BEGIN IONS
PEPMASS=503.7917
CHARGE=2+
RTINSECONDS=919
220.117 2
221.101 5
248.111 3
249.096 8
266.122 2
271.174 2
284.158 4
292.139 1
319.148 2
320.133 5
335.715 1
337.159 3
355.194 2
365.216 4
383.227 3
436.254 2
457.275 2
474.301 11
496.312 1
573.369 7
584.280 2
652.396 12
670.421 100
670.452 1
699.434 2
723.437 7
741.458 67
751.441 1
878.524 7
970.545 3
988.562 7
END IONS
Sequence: QHAPVSVLR [99%]
Modifications: none; Molecular formula: C44H75N15O12; Calculated mass: 1005.5720 Da; Precursor error: -3.1 ppm; Explained intensity: 85%; Bonds covered: 5 of 8
Matched peaks: 248.111 -> b2-H2O, 249.096 -> b2-NH3, 266.122 -> b2, 271.174 -> y2-NH3, 284.158 -> internal PVS, 319.148 -> b3-H2O, 320.133 -> b3-NH3, 335.715 -> y6++, 337.159 -> b3, 355.194 -> internal APVS, 383.227 -> internal PVSV, 457.275 -> y4-NH3, 474.301 -> y4, 496.312 -> internal PVSVL, 573.369 -> y5, 670.421 -> y6, 723.437 -> y7-H2O, 741.458 -> y7, 878.524 -> y8

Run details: Protease: trypsin. Tandem mass spectra were obtained on timsTOF Pro.